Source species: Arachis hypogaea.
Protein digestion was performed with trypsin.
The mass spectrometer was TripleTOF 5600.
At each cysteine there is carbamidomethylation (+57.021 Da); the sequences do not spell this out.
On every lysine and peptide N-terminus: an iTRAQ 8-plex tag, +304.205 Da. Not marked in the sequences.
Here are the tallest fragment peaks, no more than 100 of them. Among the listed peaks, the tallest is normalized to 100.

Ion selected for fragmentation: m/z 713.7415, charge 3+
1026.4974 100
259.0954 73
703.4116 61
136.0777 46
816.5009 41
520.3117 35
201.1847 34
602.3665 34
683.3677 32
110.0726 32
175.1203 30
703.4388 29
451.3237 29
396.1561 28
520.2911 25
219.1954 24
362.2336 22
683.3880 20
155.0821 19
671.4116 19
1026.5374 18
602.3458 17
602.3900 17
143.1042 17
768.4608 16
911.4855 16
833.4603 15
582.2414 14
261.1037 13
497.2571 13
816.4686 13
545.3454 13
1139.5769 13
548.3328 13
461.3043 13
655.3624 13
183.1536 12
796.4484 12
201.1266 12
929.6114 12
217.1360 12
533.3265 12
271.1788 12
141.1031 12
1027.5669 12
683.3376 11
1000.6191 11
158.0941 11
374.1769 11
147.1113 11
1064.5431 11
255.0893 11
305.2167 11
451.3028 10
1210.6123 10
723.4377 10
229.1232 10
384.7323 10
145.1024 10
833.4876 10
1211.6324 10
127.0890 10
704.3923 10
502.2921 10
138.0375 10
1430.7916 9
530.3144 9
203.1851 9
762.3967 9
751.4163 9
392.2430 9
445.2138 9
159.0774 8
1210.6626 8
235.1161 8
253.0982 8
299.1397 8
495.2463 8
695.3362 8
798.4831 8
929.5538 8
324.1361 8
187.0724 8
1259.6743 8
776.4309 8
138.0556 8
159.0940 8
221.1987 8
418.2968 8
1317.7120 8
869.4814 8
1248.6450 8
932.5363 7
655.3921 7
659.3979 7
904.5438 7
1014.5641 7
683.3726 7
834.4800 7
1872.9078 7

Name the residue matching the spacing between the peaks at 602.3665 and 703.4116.
The separation is 101.0451, consistent with threonine (T) at residue mass 101.0477.

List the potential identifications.
SQYLDDIAILTGGTVIR, 99%

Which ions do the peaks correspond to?
Imm-Y (136.0777), y1-NH3 (158.0941), y1 (175.1203), y2-NH3 (271.1788), b1 (392.2430), b2-H2O (502.2921), b2 (520.3117), y5 (545.3454), y6 (602.3665), a3 (655.3624), b3 (683.3677), y7 (703.4116), a4 (768.4608), b4 (796.4484), y8-H2O (798.4831), y8 (816.5009), b5 (911.4855), y10 (1000.6191), b6 (1026.4974), b7 (1139.5769), b8 (1210.6123)